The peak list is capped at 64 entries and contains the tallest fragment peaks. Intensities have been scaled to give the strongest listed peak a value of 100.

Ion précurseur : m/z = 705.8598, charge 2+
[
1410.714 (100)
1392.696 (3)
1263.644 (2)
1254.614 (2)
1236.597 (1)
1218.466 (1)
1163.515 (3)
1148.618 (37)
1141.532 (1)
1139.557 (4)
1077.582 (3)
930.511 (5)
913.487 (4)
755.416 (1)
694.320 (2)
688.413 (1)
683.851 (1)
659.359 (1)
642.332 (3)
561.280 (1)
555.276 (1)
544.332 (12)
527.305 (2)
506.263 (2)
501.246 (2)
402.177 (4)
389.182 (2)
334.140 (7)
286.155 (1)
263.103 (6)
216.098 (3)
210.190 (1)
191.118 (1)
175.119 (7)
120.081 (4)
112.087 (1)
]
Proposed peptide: FDAFGTLDAAARR (high)
Molecular formula: C62H95N19O19
Share of listed intensity explained: 83%
Species: Candidatus Nitrosocaldus
Observed mass: 1409.705 Da
Order not fixed by the main ion series: G5-L7, A9-R12
Fragment annotation:
y1	175.119
y5	544.332
y6	659.359
y9	930.511
y10	1077.582
y11	1148.618
y12	1263.644
b2	263.103
b3	334.140
b12	1236.597
y5-NH3	527.305
y6-NH3	642.332
y7-NH3	755.416
y9-NH3	913.487
precursor	1410.714
imm R-NH3	112.087
imm F	120.081

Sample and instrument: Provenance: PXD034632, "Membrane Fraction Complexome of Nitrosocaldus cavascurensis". The sample material stems from Candidatus Nitrosocaldus cavascurensis. Digestion: trypsin. Measurements were performed with Q Exactive HF as the instrument. Fragments with a clear isotope pattern were recalculated as singly charged ions.